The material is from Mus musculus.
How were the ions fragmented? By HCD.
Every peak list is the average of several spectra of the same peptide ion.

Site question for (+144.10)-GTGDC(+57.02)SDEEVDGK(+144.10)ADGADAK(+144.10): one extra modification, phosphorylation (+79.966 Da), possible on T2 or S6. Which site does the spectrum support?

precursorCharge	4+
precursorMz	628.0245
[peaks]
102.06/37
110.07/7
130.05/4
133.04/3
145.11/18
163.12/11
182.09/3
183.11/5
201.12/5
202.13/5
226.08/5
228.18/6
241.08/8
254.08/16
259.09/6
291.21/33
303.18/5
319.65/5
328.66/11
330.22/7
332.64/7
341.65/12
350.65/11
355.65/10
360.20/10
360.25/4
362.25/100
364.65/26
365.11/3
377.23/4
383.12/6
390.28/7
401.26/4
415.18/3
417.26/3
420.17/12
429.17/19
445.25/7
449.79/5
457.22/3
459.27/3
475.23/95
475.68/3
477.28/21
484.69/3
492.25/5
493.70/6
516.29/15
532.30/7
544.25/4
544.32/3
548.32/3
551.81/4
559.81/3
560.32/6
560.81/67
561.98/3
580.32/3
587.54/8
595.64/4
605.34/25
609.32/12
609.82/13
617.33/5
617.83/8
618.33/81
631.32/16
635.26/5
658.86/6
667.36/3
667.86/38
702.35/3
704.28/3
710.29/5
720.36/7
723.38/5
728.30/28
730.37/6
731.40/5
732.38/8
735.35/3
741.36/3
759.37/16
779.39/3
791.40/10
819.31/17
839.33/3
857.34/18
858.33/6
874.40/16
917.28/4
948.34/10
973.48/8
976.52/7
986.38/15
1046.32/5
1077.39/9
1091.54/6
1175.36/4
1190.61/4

What is seen for b_3 at 360.20, b_4 at 475.23 and b_5 at 635.26 fits S6 and does not fit T2. Localized to S6: (+144.10)-GTGDC(+57.02)S(+79.97)DEEVDGK(+144.10)ADGADAK(+144.10).

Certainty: 0.99
Assigned peaks: imm. E (102.06), imm. C(cam) (133.04), cleaved tag (145.11), b_1 (202.13), internal EE-H2O (241.08), internal EE (259.09), y_1 (291.21), b_2 (303.18), internal GK(+144.10) (330.22), b_3 (360.20), y_2 (362.25), internal GK(+144.10)A (401.26), internal DGK(+144.10) (445.25), b_4-H2O (457.22), y_3-H2O (459.27), b_4 (475.23), y_3 (477.28), internal DGK(+144.10)A (516.29), y_8^2 (532.30), internal VDGK(+144.10) (544.32), y_4 (548.32), y_9-H2O^2 (551.81), y_9^2 (560.81), y_5 (605.34), y_10-H2O^2 (609.32), y_10-NH3^2 (609.82), y_10^2 (618.33), b_5 (635.26), y_11-H2O^2 (658.86), y_11^2 (667.86), y_6-H2O (702.35), b_6-H3PO4 (704.28), y_6 (720.36), y_12-H2O^2 (723.38), y_12^2 (732.38), y_7 (791.40), b_7-H3PO4 (819.31), b_7 (917.28), b_8-H3PO4 (948.34), b_9-H3PO4 (1077.39)